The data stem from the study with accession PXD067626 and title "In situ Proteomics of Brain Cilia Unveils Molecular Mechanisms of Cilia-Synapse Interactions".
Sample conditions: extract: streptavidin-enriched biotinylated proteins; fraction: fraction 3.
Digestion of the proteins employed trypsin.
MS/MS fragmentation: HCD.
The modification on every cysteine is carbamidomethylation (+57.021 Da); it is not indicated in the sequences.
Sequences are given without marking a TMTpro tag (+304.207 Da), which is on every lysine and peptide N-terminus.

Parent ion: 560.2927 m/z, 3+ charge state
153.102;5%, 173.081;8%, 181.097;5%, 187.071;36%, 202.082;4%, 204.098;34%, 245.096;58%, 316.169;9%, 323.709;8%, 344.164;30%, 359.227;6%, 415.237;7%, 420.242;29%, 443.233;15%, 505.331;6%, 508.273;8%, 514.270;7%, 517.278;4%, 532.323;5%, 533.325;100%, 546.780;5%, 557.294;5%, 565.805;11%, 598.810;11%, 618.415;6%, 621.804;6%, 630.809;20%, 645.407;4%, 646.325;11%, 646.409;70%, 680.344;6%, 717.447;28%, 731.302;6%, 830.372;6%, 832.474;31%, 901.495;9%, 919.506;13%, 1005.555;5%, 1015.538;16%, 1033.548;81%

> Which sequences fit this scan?
#1 DLIADSNPM[+15.9949]VVAN - 0.99

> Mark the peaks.
y2-NH3 = 187.07, int(SN) = 202.08, y2 = 204.10, int(PM[+15.9949]) = 245.10, int(PM[+15.9949]V) = 344.16, b1 = 420.24, int(PM[+15.9949]VV) = 443.23, a2 = 505.33, int(PM[+15.9949]VVA) = 514.27, b2 = 533.33, a3 = 618.42, y6 = 646.33, b3 = 646.41, b4 = 717.45, y8-NH3 = 830.37, b5 = 832.47, b6-H2O = 901.50, b6 = 919.51, a7 = 1005.56, b7-H2O = 1015.54, b7 = 1033.55

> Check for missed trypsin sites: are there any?
Missed sites: 0.

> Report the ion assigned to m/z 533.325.
mz=533.325; ion=b2; description=the first 2 residues (DL), charge 1+